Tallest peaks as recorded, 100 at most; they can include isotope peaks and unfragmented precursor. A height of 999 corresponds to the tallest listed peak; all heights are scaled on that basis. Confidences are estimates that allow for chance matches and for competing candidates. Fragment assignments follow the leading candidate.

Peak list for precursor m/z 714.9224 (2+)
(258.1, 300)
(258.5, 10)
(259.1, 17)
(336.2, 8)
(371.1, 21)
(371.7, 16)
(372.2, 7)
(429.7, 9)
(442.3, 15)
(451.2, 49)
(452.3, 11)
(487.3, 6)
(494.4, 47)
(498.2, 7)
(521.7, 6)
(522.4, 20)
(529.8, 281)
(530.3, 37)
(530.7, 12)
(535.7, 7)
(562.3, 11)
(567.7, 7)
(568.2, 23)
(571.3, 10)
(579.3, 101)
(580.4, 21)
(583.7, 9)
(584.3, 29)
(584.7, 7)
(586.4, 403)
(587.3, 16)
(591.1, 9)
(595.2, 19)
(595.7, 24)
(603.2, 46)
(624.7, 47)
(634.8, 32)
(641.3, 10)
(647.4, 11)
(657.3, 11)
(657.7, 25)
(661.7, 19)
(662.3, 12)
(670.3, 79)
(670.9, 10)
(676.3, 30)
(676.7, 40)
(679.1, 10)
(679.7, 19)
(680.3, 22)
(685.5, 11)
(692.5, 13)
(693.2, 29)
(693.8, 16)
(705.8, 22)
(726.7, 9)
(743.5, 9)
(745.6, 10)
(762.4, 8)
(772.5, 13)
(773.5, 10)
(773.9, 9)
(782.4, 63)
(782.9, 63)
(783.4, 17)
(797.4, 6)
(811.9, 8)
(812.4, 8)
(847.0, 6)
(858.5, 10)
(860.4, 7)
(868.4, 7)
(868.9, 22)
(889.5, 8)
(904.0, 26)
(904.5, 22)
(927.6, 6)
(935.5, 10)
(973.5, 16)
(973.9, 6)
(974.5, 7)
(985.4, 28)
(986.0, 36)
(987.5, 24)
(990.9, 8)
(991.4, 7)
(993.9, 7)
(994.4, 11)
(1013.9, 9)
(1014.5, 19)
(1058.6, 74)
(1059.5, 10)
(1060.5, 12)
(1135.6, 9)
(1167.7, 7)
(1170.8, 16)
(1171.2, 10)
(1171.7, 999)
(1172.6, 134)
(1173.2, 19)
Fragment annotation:
258.1 → y3 +PAA
371.1 → y4 +L
987.5 → b6
1058.6 → b7 +A
1171.7 → b8 +L
705.8 → precursor-H2O++
1059.5 → b7 M+1
1172.6 → b8 M+1
Candidate: (tmtpro)-LQAQLEALPAA
P(correct): 99%
Modified residues: a TMTpro tag on the N-terminus
Elemental formula: C58[13C]7H110N14[15N]2O19
Intensity explained: 40%
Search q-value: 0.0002
Protein match: Valine--tRNA ligase (valS, A0A291Q8K4)
Position in protein: 864-874
Observed mass: 1427.830 Da
Order not fixed by the main ion series: L1-E6, P9-A11

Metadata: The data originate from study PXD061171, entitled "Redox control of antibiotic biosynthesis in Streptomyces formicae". The analysed material came from Streptomyces formicae. Experimental condition: material: whole-cell biomass; medium: SFM agar; time: 5 days growth. The digest was prepared with trypsin. Instrument used: Orbitrap Eclipse. Fragmentation used: CID. Fragment masses are of low resolution, good to about 0.5 m/z.